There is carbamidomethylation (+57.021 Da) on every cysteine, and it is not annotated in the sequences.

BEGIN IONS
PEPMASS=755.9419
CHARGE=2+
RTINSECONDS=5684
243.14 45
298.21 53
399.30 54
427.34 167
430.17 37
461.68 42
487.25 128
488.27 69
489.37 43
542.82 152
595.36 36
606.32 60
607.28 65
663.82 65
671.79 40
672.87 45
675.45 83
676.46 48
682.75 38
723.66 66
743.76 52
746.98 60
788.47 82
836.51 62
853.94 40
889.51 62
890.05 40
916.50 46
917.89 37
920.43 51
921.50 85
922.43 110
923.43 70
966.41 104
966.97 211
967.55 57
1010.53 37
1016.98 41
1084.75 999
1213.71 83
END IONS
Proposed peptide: ALLEPAGAISVAGLTK, 99%
Chemical formula: C68H119N17O21 | Calculated mass: 1509.8766 Da | Error: -4.9 ppm | Explained intensity: 57% | Backbone bonds with an ion: 7 of 15 | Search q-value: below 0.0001 | Protein: Tryptophan synthase beta chain-like PALP domain-containing protein (AB1Y20_011326, A0AB34ILK2) | Species: Prymnesium parvum | Measured neutral mass: 1509.869 Da
Ion assignments: b3 = 298.21 | a4 = 399.30 | b4 = 427.34 | y5 = 489.37 | y12++ = 542.82 | b6 = 595.36 | y13++ = 607.28 | y14++ = 663.82 | y7 = 675.45 | y7 M+1 = 676.46 | prec-H2O++ = 746.98 | y8 = 788.47 | b9 = 836.51 | y10 = 916.50 | y12 = 1084.75 | y13 = 1213.71

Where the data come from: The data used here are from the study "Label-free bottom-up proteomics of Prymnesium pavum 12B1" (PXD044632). Material from Prymnesium parvum was analysed. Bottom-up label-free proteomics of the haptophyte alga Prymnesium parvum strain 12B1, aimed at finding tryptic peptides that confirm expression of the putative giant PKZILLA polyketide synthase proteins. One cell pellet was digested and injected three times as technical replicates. Conditions of this sample: strain: 12B1; material: lyophilized cell pellet; extract: tryptic peptides (urea/SDS lysate). Proteolysis was carried out with trypsin. Spectra from Orbitrap Fusion, fragmentation method CID. MS2 resolution: low (0.5 m/z tolerance).